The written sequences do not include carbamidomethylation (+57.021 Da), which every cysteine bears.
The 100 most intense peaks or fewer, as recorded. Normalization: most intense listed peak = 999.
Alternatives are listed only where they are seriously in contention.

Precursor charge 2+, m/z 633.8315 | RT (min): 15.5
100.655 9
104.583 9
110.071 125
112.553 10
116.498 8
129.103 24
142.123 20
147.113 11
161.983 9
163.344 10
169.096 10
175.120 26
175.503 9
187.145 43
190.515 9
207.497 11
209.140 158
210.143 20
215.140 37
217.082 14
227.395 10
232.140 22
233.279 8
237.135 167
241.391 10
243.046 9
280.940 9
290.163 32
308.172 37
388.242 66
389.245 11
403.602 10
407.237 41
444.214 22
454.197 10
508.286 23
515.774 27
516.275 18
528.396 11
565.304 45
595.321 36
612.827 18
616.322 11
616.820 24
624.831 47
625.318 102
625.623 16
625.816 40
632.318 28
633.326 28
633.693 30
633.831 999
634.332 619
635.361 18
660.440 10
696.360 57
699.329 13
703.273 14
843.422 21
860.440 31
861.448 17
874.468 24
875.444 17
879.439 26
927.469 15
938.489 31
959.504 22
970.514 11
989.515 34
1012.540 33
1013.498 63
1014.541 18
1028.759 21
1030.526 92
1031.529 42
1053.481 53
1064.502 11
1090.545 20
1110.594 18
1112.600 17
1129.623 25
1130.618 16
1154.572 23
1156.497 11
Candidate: HVAVLDEDRGR (confidence 0.99)
PTMs: none
Formula: C52H87N19O18
Theoretical neutral mass: 1265.6476 Da
Precursor error: +0.6 ppm
Bonds covered: 7 of 10
From protein: Hexokinase-3 (HK3, P52790)
Protein positions: 257-267
Peak annotations:
ion	m/z
Imm-H	110.07
y1	175.12
a2	209.14
a2 iso1	210.14
y2	232.14
b2	237.14
b3-H2O	290.16
b3	308.17
y3	388.24
y3 iso1	389.25
b4	407.24
y9++	515.77
y9++ iso1	516.28
y10++	565.30
parent-H2O++	624.83
parent-NH3++	625.32
parent-NH3++ iso1	625.82
parent++	633.83
parent++ iso1	634.33
y8	959.50
y9-NH3	1013.50
y9	1030.53
y9 iso1	1031.53

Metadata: The biological material was derived from Homo sapiens. The protease used was trypsin. Ion dissociation was performed by HCD.